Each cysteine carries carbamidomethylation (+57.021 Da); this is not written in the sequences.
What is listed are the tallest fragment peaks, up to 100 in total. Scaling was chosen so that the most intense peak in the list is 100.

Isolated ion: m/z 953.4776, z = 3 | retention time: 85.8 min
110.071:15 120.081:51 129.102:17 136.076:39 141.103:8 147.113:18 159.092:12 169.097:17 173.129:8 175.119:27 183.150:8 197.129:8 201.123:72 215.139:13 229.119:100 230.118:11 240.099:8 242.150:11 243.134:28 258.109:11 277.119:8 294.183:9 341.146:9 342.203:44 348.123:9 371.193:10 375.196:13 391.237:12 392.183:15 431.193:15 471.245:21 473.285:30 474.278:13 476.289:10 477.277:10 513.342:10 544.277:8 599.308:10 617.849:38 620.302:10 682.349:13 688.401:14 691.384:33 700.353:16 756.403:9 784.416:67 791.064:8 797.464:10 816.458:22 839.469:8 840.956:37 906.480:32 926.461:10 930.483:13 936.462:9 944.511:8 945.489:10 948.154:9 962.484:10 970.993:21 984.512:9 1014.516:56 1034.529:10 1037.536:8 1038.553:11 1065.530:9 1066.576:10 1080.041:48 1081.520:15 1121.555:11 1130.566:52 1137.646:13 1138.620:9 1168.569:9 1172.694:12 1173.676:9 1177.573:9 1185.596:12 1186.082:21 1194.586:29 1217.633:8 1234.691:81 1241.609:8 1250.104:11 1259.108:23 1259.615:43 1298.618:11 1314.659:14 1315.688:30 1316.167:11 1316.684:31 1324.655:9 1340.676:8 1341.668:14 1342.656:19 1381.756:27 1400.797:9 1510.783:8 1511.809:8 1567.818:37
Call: DLLEQTMSEMIGEFPALHQTIVAER, very strong, 99%
Modified residues: none
Elemental formula: C124H200N32O41S2
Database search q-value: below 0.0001
Observed mass: 2857.411 Da
Order not fixed by the main ion series: D1-L2, A16-H18, I21-V22, A23-E24
Fragment ions:
229.119  b2
1234.691  y11
201.123  a2
784.416  y14 2+
1014.516  y18 2+
1130.566  y20 2+
120.081  Imm-F
1080.041  y19 2+
342.203  b3
1259.615  y22 2+ isotope
617.849  y11 2+
1567.818  y14
840.956  y15 2+
691.384  y12 2+
906.480  y16 2+
1194.586  y21 2+
243.134  int LE
1381.756  y12
175.119  y1
1259.108  y22 2+
816.458  y7
471.245  b4
1186.082  y21-NH3 2+
970.993  y17 2+
1342.656  b24 2+
169.097  int PA
700.353  b6
110.071  Imm-H
431.193  int EMIG
688.401  y6
215.139  int TI
375.196  y3
1137.646  y10
682.349  b6-H2O
1185.596  y21-H2O 2+
1250.104  y22-H2O 2+
258.109  int EQ
1121.555  y20-H2O 2+
371.193  int LEQ
599.308  b5
962.484  y17-NH3 2+
294.183  y5 2+
348.123  int MSE
197.129  int TI-H2O
277.119  int EF
240.099  int EQ-H2O
141.103  int PA-CO
1510.783  y13

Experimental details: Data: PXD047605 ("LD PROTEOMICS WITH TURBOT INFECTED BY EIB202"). The sample was sourced from Scophthalmus maximus. Recorded for this sample: material: liver lipid droplets; time: 48 hours post-injection; treatment: PBS injection (control). Digestion enzyme: trypsin. Peptides were fragmented with HCD and the spectra were recorded on Q Exactive HF.